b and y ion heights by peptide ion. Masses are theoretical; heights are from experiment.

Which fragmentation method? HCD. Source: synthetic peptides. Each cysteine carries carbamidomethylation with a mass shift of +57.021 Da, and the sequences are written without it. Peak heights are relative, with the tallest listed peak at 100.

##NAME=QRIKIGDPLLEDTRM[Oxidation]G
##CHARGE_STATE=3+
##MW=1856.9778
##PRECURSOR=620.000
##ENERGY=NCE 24
223.075; 2.6 (y2)
285.167; 2.3 (b2)
320.219; 4.9 (b5^2)
348.729; 1.4 (b6^2)
379.176; 1.5 (y3)
398.251; 3.1 (b3)
406.243; 100.0 (b7^2)
419.192; 1.7 (y7^2)
454.769; 9.3 (b8^2)
480.223; 29.6 (y4)
511.311; 49.4 (b9^2)
524.261; 66.6 (y9^2)
526.346; 3.0 (b4)
567.853; 34.4 (b10^2)
581.774; 2.2 (y10^2)
595.250; 14.5 (y5)
632.375; 10.6 (b11^2)
639.430; 5.0 (b5)
689.888; 40.9 (b12^2)
696.452; 3.3 (b6)
724.293; 39.9 (y6)
787.416; 1.4 (y14^2)
811.478; 34.1 (b7)
818.462; 2.2 (b14^2)
837.377; 36.8 (y7)
950.461; 5.3 (y8)
1047.514; 29.8 (y9)
$$$$

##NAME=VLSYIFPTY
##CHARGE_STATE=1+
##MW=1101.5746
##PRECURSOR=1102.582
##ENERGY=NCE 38
182.081; 18.3 (y1)
213.160; 100.0 (b2)
283.129; 68.8 (y2)
300.192; 75.1 (b3)
380.182; 86.6 (y3)
463.255; 19.7 (b4)
527.250; 16.4 (y4)
576.339; 1.7 (b5)
$$$$

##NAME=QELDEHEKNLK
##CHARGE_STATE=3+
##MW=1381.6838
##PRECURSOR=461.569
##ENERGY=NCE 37
147.113; 98.4 (y1)
258.108; 7.4 (b2)
260.197; 35.9 (y2)
371.193; 1.4 (b3)
374.240; 49.7 (y3)
384.722; 97.9 (y6^2)
449.243; 37.5 (y7^2)
502.335; 49.5 (y4)
506.757; 100.0 (y8^2)
562.254; 0.8 (b9^2)
563.299; 40.5 (y9^2)
627.820; 3.4 (y10^2)
631.377; 69.5 (y5)
768.436; 28.4 (y6)
897.479; 6.0 (y7)
1012.506; 9.8 (y8)
$$$$

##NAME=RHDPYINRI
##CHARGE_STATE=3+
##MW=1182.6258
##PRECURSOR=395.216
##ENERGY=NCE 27
132.102; 0.8 (y1)
147.587; 10.5 (b2^2)
201.627; 0.3 (y3^2)
205.101; 55.7 (b3^2)
253.627; 18.3 (b4^2)
258.169; 1.9 (y4^2)
288.203; 2.1 (y2)
294.167; 18.3 (b2)
335.159; 5.7 (b5^2)
339.700; 0.7 (y5^2)
388.227; 27.8 (y6^2)
391.701; 0.4 (b6^2)
402.246; 66.6 (y3)
409.194; 83.3 (b3)
445.740; 0.6 (y7^2)
506.247; 28.7 (b4)
515.330; 100.0 (y4)
526.773; 0.6 (b8^2)
669.310; 23.1 (b5)
678.393; 36.3 (y5)
775.446; 36.2 (y6)
782.394; 0.3 (b6)
890.473; 0.7 (y7)
$$$$

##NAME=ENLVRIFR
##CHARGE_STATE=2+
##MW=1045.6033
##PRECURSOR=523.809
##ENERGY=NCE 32
175.119; 41.8 (y1)
244.093; 20.1 (b2)
322.187; 11.6 (y2)
357.177; 8.7 (b3)
402.266; 100.0 (y6^2)
435.271; 10.0 (y3)
459.288; 59.4 (y7^2)
612.346; 5.9 (b5)
803.525; 67.2 (y6)
872.499; 16.9 (b7)
$$$$

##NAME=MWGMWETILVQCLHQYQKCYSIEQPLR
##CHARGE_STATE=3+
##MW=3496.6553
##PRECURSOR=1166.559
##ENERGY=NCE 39
175.119; 41.1 (y1)
318.127; 30.8 (b2)
375.149; 100.0 (b3)
385.256; 23.7 (y3)
513.314; 29.4 (y4)
642.357; 13.1 (y5)
842.473; 10.6 (y7)
925.454; 13.0 (y14^2)
1005.536; 15.6 (y8)
1165.567; 27.3 (y9)
1293.662; 16.6 (y10)
1421.721; 18.6 (y11)
1584.784; 27.3 (y12)
1712.842; 11.6 (y13)
$$$$

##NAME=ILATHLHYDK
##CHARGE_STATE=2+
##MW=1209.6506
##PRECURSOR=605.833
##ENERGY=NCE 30
147.113; 48.2 (y1)
227.175; 53.5 (b2)
262.140; 23.6 (y2)
298.213; 6.0 (b3)
406.706; 14.3 (y6^2)
425.203; 25.1 (y3)
457.230; 16.3 (y7^2)
492.749; 52.7 (y8^2)
532.780; 3.3 (b9^2)
536.319; 10.8 (b5)
549.291; 53.9 (y9^2)
562.262; 42.7 (y4)
649.403; 6.7 (b6)
675.346; 26.9 (y5)
786.462; 14.0 (b7)
812.405; 32.3 (y6)
913.453; 29.2 (y7)
984.490; 100.0 (y8)
1064.552; 10.3 (b9)
1097.574; 21.6 (y9)
$$$$

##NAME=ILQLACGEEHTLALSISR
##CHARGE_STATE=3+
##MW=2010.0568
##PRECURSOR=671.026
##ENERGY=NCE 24
175.119; 2.1 (y1)
227.175; 38.5 (b2)
262.151; 2.8 (y2)
288.179; 0.6 (y5^2)
355.234; 42.5 (b3)
375.235; 3.0 (y3)
462.267; 9.8 (y4)
468.318; 9.1 (b4)
499.293; 1.2 (y9^2)
539.355; 5.8 (b5)
563.814; 3.7 (y10^2)
575.351; 7.5 (y5)
576.279; 1.3 (b10^2)
626.803; 3.8 (b11^2)
628.336; 3.7 (y11^2)
646.388; 14.3 (y6)
656.846; 21.1 (y12^2)
683.345; 2.3 (b12^2)
699.386; 1.5 (b6)
718.864; 2.9 (b13^2)
736.862; 49.7 (y13^2)
759.472; 3.9 (y7)
772.380; 95.1 (y14^2)
775.406; 0.6 (b14^2)
828.922; 100.0 (y15^2)
860.520; 4.2 (y8)
885.450; 12.8 (b8)
892.952; 92.9 (y16^2)
949.494; 17.4 (y17^2)
997.579; 3.0 (y9)
1126.621; 1.8 (y10)
1151.551; 0.7 (b10)
1312.686; 1.0 (y12)
1472.716; 0.8 (y13)
1543.753; 0.6 (y14)
$$$$

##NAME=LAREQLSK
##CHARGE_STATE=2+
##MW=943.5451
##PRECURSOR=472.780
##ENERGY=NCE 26
147.113; 77.0 (y1)
234.145; 64.9 (y2)
341.230; 5.5 (b3)
399.727; 16.1 (b7^2)
416.238; 6.0 (y7^2)
470.272; 6.7 (b4)
598.331; 49.4 (b5)
711.415; 100.0 (b6)
798.447; 93.6 (b7)
$$$$

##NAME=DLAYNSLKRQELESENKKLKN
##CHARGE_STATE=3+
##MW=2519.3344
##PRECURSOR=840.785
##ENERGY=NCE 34
131.081; 2.5 (y2^2)
133.061; 5.6 (y1)
229.118; 100.0 (b2)
261.156; 34.5 (y2)
300.155; 65.2 (b3)
374.240; 8.8 (y3)
463.219; 3.3 (b4)
480.777; 2.0 (y8^2)
502.335; 13.4 (y4)
545.299; 1.7 (y9^2)
630.430; 4.7 (y5)
659.841; 4.5 (b11^2)
664.294; 2.2 (b6)
716.383; 5.3 (b12^2)
744.473; 2.7 (y6)
780.904; 2.2 (b13^2)
808.442; 4.1 (y13^2)
824.420; 2.4 (b14^2)
872.489; 3.9 (y14^2)
945.963; 2.3 (b16^2)
960.547; 9.5 (y8)
972.547; 12.7 (y16^2)
1010.011; 4.8 (b17^2)
1029.569; 11.4 (y17^2)
1074.058; 4.7 (b18^2)
1089.590; 2.7 (y9)
1111.100; 8.1 (y18^2)
1130.600; 6.7 (b19^2)
1146.619; 8.5 (y19^2)
$$$$